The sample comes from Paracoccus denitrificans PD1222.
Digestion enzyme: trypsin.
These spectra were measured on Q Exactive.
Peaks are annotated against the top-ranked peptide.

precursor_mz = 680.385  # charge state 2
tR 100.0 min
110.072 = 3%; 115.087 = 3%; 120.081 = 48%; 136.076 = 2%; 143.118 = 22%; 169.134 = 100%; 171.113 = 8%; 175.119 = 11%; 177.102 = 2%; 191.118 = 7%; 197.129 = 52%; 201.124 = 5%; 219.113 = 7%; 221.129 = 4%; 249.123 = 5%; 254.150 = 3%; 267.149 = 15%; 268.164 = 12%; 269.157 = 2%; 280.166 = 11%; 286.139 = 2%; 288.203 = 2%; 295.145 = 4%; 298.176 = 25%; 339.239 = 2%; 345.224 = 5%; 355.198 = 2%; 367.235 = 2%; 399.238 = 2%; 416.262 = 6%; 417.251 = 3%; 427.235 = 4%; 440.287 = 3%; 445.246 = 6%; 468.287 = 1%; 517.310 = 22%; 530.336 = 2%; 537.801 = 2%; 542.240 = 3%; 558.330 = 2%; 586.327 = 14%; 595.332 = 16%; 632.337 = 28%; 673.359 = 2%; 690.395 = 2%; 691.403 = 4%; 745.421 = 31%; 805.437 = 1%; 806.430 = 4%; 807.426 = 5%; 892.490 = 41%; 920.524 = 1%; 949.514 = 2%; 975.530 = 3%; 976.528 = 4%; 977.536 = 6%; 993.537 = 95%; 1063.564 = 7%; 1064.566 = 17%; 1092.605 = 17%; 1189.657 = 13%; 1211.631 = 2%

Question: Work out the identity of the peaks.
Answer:
internal PV-CO: 169.134
y(9): 993.537
internal PV: 197.129
imm F: 120.081
y(8): 892.490
y(7): 745.421
y(6): 632.337
internal PVT: 298.176
a(2): 143.118
y(5): 517.310
y(10): 1092.605
y(11)++: 595.332
y(11)-H2O++: 586.327
y(11): 1189.657
b(3): 268.164
internal PVT-H2O: 280.166
y(1): 175.119
b(2): 171.113
y(4): 416.262
internal PVTF: 445.246
internal TF: 249.123
y(3): 345.224
internal VT: 201.124
internal TF-CO: 221.129
y(9)-H2O M+1: 976.528
y(9)-H2O: 975.530
a(5): 440.287
b(4): 367.235
y(4)-NH3: 399.238
internal PVTFL: 558.330
internal PVTFLD: 673.359
a(4): 339.239
y(10)-H2O++: 537.801
y(2): 288.203
b(5): 468.287

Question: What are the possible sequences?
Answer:
#1 GLPVTFLDTAGLR	confident

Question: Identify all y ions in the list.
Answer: y1, y2, y3, y4, y5, y6, y7, y8, y9, y10 and y11.

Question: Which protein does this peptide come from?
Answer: tRNA modification GTPase MnmE (mnmE, A1AXX6), residues 258 to 270.

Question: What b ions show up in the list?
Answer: b2, b3, b4 and b5.

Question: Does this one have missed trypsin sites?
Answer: Missed sites: 0.